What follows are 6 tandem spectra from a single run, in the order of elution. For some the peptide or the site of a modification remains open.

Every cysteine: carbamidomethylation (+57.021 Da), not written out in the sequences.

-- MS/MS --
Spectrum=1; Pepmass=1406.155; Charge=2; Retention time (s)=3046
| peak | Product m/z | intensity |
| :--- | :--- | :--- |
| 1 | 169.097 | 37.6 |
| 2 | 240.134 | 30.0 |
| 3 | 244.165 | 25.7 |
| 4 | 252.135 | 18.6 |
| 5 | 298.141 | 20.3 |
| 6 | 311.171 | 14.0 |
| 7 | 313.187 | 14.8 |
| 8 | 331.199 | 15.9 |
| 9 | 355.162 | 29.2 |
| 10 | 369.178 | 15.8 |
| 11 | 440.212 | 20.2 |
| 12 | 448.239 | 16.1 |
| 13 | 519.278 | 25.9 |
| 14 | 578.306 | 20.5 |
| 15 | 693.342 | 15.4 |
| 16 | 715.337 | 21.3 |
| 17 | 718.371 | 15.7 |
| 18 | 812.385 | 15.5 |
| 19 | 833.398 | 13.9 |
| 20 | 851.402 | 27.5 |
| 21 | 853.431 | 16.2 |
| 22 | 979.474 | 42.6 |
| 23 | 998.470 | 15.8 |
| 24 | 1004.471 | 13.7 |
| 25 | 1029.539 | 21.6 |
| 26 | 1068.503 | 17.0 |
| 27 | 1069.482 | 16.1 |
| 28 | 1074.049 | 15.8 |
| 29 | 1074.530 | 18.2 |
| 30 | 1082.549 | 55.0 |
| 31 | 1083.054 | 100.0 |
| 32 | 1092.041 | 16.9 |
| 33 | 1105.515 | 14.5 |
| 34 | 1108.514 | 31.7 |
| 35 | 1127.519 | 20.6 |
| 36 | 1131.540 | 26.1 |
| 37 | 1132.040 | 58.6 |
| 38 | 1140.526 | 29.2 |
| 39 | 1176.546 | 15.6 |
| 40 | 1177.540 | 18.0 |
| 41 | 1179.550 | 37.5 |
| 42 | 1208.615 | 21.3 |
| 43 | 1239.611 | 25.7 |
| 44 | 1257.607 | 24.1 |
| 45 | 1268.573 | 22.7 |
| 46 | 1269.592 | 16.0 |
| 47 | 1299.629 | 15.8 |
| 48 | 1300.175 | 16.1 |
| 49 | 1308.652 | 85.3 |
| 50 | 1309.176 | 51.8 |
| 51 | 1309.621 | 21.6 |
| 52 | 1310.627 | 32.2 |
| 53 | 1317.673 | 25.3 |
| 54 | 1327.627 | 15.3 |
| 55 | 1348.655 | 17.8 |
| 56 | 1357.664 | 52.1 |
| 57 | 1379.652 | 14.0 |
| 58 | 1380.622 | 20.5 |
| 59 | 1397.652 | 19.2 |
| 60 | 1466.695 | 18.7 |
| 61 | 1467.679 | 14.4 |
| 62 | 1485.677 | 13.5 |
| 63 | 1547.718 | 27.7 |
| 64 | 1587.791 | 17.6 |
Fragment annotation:
- y4, 448.24
- y5, 519.28
- y7, 718.37
- y8, 833.40
- y10, 1004.47
- y11, 1105.52
- y12, 1176.55
- y22++, 1131.54
- y13-H2O, 1257.61
- y22-H3PO4++, 1082.55
- b11-H3PO4, 1127.52
- b20-H3PO4++, 998.47
- y22-H3PO4++ M+1, 1083.05
- y22++ M+1, 1132.04
- y12 M+1, 1177.54
Putative peptide: T[+79.9663]VPATPPRTGS[+79.9663]PLTVATGNDQAATEAK
Reliability: 75%
Competing matches: T[+79.9663]VPATPPRTGSPLT[+79.9663]VATGNDQAATEAK (5%); T[+79.9663]VPATPPRT[+79.9663]GSPLTVATGNDQAATEAK (5%)

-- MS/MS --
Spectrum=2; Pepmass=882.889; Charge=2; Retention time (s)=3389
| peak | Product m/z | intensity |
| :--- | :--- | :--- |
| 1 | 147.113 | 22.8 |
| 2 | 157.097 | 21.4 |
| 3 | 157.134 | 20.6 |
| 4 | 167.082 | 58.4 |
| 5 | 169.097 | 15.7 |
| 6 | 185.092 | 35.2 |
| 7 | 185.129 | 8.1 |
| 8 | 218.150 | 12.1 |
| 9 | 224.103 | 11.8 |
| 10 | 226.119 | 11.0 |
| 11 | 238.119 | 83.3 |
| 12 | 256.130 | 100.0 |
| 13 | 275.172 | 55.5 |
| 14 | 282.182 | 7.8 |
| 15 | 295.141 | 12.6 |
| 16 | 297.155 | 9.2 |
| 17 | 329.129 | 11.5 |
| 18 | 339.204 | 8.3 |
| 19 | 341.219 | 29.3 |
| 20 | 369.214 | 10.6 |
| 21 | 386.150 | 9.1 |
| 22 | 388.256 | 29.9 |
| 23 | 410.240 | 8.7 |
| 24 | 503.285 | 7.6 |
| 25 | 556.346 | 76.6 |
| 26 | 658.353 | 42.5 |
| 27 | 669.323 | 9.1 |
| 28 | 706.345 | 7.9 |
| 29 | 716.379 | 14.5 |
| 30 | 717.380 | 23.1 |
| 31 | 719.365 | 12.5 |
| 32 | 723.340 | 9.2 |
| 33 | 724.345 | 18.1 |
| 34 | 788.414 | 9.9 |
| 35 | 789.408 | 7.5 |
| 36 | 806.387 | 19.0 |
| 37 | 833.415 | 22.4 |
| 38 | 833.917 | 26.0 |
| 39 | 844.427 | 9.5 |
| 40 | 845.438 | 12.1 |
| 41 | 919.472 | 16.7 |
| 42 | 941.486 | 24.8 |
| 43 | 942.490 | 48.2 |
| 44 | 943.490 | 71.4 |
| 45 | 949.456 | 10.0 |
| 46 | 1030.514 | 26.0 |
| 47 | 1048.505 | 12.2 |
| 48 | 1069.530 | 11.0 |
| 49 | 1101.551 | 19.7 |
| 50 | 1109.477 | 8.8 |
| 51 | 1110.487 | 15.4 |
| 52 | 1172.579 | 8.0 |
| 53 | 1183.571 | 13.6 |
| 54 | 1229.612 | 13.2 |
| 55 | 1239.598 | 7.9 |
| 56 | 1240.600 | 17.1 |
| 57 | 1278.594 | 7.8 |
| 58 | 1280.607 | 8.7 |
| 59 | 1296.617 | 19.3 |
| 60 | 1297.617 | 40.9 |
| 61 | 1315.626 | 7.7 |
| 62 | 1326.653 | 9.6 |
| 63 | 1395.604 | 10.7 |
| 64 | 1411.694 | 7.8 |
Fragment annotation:
- y1, 147.11
- y4, 503.29
- y6, 719.37
- y7, 806.39
- y8, 919.47
- y9, 1048.51
- b2, 185.13
- y9-H2O, 1030.51
- y11-H3PO4, 1280.61
- y12-H3PO4, 1395.60
- a2, 157.13
Putative peptide: ALSDS[+79.9663]YELSTDLQDK
Reliability: 65%
Competing matches: ALS[+79.9663]DSYELSTDLQDK (15%); ALSDSY[+79.9663]ELSTDLQDK (10%)

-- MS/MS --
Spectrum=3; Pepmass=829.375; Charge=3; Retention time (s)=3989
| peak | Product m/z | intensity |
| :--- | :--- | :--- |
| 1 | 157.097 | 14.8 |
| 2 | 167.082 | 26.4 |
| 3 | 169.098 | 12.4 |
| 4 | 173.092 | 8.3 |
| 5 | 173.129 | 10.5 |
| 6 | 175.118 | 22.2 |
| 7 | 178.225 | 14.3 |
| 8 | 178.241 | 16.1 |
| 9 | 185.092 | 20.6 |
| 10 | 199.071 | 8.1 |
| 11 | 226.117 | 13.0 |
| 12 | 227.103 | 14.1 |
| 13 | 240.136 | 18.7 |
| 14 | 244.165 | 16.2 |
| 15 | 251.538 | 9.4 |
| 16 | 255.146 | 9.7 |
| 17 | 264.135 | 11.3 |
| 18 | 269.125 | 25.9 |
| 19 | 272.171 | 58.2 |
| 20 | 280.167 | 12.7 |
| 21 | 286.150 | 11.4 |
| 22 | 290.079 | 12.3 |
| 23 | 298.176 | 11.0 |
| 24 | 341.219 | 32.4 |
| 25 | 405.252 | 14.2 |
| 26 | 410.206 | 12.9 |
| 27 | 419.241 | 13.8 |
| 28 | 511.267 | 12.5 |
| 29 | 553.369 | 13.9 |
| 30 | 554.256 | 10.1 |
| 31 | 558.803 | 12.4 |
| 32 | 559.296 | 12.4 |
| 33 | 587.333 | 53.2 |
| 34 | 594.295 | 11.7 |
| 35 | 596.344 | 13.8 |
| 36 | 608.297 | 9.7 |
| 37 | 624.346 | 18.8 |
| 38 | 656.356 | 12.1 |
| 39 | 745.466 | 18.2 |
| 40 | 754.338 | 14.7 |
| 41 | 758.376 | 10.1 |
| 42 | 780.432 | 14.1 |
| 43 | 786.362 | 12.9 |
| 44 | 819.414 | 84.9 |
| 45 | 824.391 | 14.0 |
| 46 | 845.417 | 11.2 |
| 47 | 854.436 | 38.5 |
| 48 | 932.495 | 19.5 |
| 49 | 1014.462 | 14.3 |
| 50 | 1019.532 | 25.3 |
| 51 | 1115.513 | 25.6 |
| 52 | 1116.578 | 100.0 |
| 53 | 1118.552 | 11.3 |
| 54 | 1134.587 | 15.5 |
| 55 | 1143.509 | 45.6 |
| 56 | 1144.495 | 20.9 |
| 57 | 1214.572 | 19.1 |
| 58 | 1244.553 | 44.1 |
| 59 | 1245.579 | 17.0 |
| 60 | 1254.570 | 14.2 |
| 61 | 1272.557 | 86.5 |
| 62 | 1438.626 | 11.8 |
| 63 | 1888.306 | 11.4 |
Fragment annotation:
- y1, 175.12
- y2, 272.17
- y3, 419.24
- y5, 587.33
- y6, 754.34
- y10, 1214.57
- y19+++, 786.36
- b2, 286.15
- b4, 511.27
- b5, 624.35
- b7, 854.44
- b8, 1014.46
- b9, 1143.51
- b10, 1272.56
- y2-NH3, 255.15
- y6-H3PO4, 656.36
- y7-H3PO4, 819.41
- y7-H3PO4++, 410.21
- y8-H3PO4, 932.50
- y9-H3PO4, 1019.53
- y10-H3PO4, 1116.58
- y10-H3PO4++, 558.80
- b2-NH3, 269.13
- b12-H2O, 1438.63
- a9, 1115.51
- a10, 1244.55
- PS-CO internal, 157.10
- PS-H2O internal, 167.08
- PA internal, 169.10
- PS internal, 185.09
- PQ internal, 226.12
- EP internal, 227.10
- PSI-H2O internal, 280.17
- EC internal, 290.08
- PSI internal, 298.18
Putative peptide: ERPQLTECEEPSIYS[+79.9663]PAFPR
Reliability: 99%
Matched intensity: 71%
Order taken from the database: P3-Q4, T6-E7, P11-Y14, P16-A17

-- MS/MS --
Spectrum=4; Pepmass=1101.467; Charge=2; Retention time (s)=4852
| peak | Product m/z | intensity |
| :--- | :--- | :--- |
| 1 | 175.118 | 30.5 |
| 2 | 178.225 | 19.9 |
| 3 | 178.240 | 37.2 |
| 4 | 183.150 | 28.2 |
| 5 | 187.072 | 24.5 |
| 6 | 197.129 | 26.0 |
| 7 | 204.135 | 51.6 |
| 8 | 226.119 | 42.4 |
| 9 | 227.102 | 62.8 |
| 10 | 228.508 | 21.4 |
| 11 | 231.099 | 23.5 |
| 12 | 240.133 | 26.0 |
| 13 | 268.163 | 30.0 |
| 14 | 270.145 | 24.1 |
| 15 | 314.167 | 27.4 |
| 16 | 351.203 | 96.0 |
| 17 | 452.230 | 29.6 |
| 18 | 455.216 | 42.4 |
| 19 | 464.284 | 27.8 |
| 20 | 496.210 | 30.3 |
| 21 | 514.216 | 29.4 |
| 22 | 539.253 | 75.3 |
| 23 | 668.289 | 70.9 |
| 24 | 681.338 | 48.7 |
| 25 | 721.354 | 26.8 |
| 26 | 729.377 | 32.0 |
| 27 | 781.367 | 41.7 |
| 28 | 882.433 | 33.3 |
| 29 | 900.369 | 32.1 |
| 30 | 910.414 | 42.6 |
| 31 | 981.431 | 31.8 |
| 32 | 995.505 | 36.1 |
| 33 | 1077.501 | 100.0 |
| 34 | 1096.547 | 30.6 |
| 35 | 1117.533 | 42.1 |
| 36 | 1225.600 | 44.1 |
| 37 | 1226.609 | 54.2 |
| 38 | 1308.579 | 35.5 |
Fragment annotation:
- y2, 204.14
- y3, 351.20
- y4, 464.28
- y10, 995.51
- y11, 1096.55
- y12, 1225.60
- b3-H2O, 268.16
- y12 M+1, 1226.61
Putative peptide: ATLS[+79.9663]DS[+79.9663]EIETNSATSAIFGK
Reliability: 45%
Competing matches: AT[+79.9663]LSDS[+79.9663]EIETNSATSAIFGK (20%); AT[+79.9663]LS[+79.9663]DSEIETNSATSAIFGK (20%)

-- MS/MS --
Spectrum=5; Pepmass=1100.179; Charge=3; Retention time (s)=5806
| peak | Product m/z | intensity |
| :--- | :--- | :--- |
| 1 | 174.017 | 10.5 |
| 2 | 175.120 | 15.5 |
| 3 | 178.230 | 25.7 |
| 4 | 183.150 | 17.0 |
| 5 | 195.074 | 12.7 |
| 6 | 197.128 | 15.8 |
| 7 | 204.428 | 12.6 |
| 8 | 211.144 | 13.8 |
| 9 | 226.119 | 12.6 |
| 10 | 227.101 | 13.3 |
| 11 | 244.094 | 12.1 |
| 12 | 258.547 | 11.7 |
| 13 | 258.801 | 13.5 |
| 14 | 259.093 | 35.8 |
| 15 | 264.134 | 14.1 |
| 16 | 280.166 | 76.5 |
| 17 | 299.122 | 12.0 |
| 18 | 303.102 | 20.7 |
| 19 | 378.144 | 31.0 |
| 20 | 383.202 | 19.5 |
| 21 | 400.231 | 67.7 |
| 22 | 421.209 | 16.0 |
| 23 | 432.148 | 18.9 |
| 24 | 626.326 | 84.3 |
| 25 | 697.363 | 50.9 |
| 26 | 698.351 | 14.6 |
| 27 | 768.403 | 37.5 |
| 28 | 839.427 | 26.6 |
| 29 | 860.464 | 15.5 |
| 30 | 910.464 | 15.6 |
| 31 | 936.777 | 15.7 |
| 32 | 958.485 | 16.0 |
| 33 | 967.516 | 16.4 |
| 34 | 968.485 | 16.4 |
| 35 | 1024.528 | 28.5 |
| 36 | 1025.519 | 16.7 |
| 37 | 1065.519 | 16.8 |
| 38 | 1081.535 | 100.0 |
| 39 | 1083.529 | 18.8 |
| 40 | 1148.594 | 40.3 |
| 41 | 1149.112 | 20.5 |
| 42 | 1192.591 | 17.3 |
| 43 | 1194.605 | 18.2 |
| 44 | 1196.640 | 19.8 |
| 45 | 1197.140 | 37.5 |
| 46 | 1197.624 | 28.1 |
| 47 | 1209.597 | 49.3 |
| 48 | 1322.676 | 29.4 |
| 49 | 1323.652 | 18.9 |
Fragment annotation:
- y1, 175.12
- y4, 400.23
- y6, 626.33
- y7, 697.36
- y8, 768.40
- y9, 839.43
- y10, 910.46
- y12, 1024.53
- y13, 1081.54
- y14, 1209.60
- y15, 1322.68
- b2, 303.10
- b3, 432.15
- y4-NH3, 383.20
- y14-NH3, 1192.59
- y26-H3PO4++, 1196.64
- PL-CO internal, 183.15
- PL internal, 211.14
- PGA internal, 226.12
- EP internal, 227.10
- EE internal, 259.09
- PLS[+79.9663] internal, 378.14
- PPPE internal, 421.21
- y26-H3PO4++ M+1, 1197.14
Putative peptide: [+42.0106]-MEEPLS[+79.9663]PPPESGLLS[+79.9663]PLLQGGGAAAAPEPGAR
Reliability: 75%
Competing matches: [+42.0106]-MEEPLS[+79.9663]PPPES[+79.9663]GLLSPLLQGGGAAAAPEPGAR (10%)

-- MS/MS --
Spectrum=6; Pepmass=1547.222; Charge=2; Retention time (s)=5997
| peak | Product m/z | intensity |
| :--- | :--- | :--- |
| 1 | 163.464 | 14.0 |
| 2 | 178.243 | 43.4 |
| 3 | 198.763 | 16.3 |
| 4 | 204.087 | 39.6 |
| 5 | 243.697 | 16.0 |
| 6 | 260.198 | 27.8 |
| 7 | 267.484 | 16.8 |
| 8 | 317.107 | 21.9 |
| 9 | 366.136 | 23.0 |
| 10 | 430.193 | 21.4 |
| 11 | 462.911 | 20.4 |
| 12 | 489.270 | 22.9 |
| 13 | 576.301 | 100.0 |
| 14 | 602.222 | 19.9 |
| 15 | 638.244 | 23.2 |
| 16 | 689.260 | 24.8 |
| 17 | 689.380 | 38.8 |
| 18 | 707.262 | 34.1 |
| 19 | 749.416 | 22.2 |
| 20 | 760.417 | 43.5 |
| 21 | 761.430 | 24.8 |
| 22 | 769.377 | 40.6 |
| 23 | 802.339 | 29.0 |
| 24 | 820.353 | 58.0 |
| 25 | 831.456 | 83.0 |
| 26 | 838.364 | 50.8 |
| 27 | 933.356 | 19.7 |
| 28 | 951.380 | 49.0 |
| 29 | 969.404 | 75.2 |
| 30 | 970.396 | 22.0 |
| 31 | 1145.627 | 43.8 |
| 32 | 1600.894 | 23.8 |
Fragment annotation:
- y2, 260.20
- y4, 489.27
- y5, 576.30
- y6, 689.38
- y7, 760.42
- y8, 831.46
- y11, 1145.63
- b7-H3PO4, 638.24
- b9-H3PO4, 838.36
- b10-H3PO4, 969.40
- SND internal, 317.11
- ISND internal, 430.19
Putative peptide: S[+79.9663]YSSSSGSLMPSLENLDLSQVAAISNDLK
Reliability: 50%
Competing matches: SYSSS[+79.9663]SGSLMPSLENLDLSQVAAISNDLK (5%); SYSS[+79.9663]SSGSLMPSLENLDLSQVAAISNDLK (5%); SYSSSS[+79.9663]GSLMPSLENLDLSQVAAISNDLK (5%)

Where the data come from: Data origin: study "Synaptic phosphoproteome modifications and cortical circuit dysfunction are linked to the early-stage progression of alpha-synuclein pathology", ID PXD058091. Sample source (organism): Mus musculus. Conditions of this sample: strain: C57; material: sensorimotor cortex homogenate; treatment: monomeric alpha-synuclein (control); time: 3 months post-injection; extract: phosphopeptide enrichment (PolyMAC). The protease used was trypsin. Fragmentation: HCD; instrument: Orbitrap Fusion Lumos.